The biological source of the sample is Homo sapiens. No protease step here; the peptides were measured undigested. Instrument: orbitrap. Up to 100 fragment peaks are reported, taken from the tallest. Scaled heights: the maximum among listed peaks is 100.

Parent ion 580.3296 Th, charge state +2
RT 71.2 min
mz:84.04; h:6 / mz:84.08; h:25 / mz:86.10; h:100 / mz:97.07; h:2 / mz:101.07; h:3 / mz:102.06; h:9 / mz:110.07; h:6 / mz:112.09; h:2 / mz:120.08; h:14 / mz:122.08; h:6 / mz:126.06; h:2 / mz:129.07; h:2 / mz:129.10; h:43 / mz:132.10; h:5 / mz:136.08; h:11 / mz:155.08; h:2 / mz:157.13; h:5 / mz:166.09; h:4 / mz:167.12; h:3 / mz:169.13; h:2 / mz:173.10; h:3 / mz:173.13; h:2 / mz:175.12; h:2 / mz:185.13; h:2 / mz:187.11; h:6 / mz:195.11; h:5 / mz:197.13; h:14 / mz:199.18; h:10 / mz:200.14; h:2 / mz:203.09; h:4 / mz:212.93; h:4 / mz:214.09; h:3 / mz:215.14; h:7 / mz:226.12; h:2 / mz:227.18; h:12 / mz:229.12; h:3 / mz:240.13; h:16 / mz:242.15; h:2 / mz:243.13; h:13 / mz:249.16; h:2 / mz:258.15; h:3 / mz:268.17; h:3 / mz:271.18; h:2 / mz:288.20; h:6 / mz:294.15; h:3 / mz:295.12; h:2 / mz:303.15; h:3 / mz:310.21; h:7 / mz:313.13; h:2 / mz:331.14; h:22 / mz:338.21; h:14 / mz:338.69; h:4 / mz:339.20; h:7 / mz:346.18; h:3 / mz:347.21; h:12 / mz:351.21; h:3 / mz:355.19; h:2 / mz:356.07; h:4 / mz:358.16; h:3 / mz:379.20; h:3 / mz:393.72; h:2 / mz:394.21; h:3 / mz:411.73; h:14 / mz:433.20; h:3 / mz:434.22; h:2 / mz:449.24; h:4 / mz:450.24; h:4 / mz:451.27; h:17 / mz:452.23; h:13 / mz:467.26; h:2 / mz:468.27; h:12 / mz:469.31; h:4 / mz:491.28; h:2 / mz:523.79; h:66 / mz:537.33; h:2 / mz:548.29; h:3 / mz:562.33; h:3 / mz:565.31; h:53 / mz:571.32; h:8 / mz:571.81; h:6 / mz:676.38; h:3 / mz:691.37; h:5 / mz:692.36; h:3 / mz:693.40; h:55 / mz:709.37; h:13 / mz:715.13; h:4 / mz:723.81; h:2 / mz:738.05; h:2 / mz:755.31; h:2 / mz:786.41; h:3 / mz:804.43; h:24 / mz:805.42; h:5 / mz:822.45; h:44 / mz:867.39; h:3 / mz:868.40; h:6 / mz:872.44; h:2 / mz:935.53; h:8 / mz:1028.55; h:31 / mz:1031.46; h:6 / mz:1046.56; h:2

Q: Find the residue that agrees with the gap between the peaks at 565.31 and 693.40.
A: The observed gap, 128.09, agrees with the residue mass of lysine (K), 128.09.

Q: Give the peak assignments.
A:
* 84.04 = a1
* 84.08 = imm(K-NH3)
* 86.10 = imm(L/I)
* 101.07 = imm(Q)
* 102.06 = imm(E)
* 112.09 = imm(R-NH3)
* 132.10 = y1
* 136.08 = imm(Y)
* 197.13 = a2
* 199.18 = int LL-CO
* 215.14 = int LE-CO
* 227.18 = int LL
* 240.13 = int EK-H2O
* 243.13 = int LE
* 258.15 = int EK
* 271.18 = y2-NH3
* 288.20 = y2
* 310.21 = a3
* 338.21 = b3
* 338.69 = y5-NH3 2+
* 347.21 = y5 2+
* 411.73 = y6 2+
* 449.24 = b4-H2O
* 451.27 = y3
* 468.27 = y7 2+
* 548.29 = y4-NH3
* 565.31 = y4
* 571.32 = precursor-H2O 2+
* 571.81 = precursor-NH3 2+
* 676.38 = y5-NH3
* 692.36 = b6-NH3
* 693.40 = y5
* 804.43 = y6-H2O
* 805.42 = y6-NH3
* 822.45 = y6
* 935.53 = y7
* 1028.55 = b8

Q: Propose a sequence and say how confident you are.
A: (pyro)-QLLEKNYRI 0.99

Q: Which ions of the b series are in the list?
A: b3 and b8.

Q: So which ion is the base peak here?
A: Peak at m/z 86.10, assigned imm(L/I): the immonium ion of leucine or isoleucine.